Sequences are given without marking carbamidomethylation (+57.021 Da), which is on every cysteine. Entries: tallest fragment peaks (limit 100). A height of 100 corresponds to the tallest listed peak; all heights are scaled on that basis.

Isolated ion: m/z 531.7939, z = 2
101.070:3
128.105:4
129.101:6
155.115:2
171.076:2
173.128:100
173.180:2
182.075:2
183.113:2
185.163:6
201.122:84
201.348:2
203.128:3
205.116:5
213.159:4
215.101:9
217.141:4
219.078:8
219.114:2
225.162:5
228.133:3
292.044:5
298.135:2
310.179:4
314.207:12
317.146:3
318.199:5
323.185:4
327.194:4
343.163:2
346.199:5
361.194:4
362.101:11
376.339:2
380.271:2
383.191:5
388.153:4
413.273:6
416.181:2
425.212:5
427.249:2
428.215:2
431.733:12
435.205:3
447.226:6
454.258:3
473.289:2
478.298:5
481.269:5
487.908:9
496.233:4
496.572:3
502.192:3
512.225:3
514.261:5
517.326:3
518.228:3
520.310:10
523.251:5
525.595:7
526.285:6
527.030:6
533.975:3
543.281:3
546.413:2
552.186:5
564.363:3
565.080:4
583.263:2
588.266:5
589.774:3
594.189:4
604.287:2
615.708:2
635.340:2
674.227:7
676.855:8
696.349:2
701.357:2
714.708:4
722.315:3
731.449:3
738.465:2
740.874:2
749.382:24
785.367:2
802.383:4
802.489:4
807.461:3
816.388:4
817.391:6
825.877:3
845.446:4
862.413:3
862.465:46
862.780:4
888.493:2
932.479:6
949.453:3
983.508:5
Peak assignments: 310.179 = y(2) +YK; 520.310 = y(4) +PL; 635.340 = y(5) +D; 749.382 = y(6) +N; 862.465 = y(7) +I; 431.733 = y(7)++; 481.269 = y(8)++ +V; 201.122 = b(2) +TV; 314.207 = b(3) +I; 543.281 = b(5) +ND; 129.101 = y(1)-H2O; 845.446 = y(7)-NH3; 183.113 = b(2)-H2O; 173.128 = a(2); 185.163 = int VI-CO; 213.159 = int VI; 228.133 = int IN; 343.163 = int IND
Leading candidate: TVINDPLYK
ID confidence: 99%
Molecular formula: C49H79N11O15
Precursor error: -2.3 ppm
Intensity explained: 51%
Residues whose order the peaks leave open: P6-L7, Y8-K9
Probably co-isolated: DMDLYSYR (2+), giving 362.101 = b(3); 425.212 = y(3); 701.357 = y(5); 816.388 = y(6)

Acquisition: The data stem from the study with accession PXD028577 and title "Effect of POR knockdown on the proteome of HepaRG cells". The sample analysed here came from Homo sapiens. Digest: trypsin. Recorded on 6550 iFunnel Q-TOF LC/MS.